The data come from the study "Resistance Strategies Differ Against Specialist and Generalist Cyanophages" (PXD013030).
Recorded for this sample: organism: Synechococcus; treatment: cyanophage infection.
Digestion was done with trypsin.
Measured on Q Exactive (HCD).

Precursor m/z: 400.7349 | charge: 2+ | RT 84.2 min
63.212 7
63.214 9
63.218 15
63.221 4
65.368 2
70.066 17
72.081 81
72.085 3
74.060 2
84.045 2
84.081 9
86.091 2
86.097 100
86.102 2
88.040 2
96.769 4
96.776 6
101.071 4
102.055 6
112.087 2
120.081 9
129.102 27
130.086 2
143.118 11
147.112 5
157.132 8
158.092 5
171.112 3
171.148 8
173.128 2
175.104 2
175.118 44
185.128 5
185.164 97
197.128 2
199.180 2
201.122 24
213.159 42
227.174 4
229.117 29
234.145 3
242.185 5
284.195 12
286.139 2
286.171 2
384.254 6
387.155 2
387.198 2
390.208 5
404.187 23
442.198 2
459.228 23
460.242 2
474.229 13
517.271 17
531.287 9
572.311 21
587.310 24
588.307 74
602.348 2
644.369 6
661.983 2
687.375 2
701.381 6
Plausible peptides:
  VIAIGGDR: fairly high, 95%
PTMs: none
Mass error: +0.1 ppm
Backbone bonds with an ion: 4 of 7
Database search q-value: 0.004
Observed mass: 799.455 Da
Peak annotations: 175.118 is y1 +R; 404.187 is y4 +GGD; 517.271 is y5 +I; 588.307 is y6 +A; 213.159 is b2 +VI; 284.195 is b3 +A; 158.092 is y1-NH3; 185.164 is a2; 143.118 is int(IG-CO); 157.132 is int(IA-CO); 171.112 is int(IG); 185.128 is int(IA); 72.081 is Imm-V; 86.097 is Imm-L/I; 88.040 is Imm-D; 112.087 is Imm-R-NH3